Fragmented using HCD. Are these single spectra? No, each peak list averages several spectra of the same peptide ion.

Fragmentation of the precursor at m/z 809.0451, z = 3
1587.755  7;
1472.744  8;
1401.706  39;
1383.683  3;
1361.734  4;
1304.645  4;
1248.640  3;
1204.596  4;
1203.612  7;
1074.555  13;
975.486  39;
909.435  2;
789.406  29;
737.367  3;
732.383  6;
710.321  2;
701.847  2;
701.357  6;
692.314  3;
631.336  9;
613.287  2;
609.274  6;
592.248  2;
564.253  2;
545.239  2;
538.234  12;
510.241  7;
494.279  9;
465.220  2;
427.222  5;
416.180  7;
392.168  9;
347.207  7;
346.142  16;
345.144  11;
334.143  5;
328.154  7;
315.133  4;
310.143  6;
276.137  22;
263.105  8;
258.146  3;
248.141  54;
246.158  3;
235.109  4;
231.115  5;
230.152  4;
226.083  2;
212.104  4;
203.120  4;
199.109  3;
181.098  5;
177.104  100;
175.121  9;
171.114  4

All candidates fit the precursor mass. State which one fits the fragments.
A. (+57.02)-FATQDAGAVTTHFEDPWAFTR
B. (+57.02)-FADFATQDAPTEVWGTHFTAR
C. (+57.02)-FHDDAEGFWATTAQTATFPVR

Option B.

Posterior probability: 99%
Labelled peaks: 175.121: y1, 246.158: y2, 347.207: y3, 494.279: y4, 631.336: y5, 732.383: y6, 789.406: y7, 975.486: y8, 1074.555: y9, 1203.612: y10, 1304.645: y11, 1401.706: y12, 701.357: y12++, 1472.744: y13, 1587.755: y14, 276.137: b2, 538.234: b4, 609.274: b5, 710.321: b6, 1383.683: y12-H2O, 692.314: b6-H2O, 177.104: a1, 248.141: a2, 510.241: a4, 171.114: PT-CO internal, 181.098: PT-H2O internal, 199.109: PT internal, 235.109: DF-CO internal, 263.105: DF internal, 310.143: PTE-H2O internal, 315.133: QDA internal, 328.154: PTE internal, 334.143: ADF internal, 345.144: TQD internal, 416.180: ATQD internal, 427.222: PTEV internal, 701.847: y12++ 13C, 1204.596: y10 13C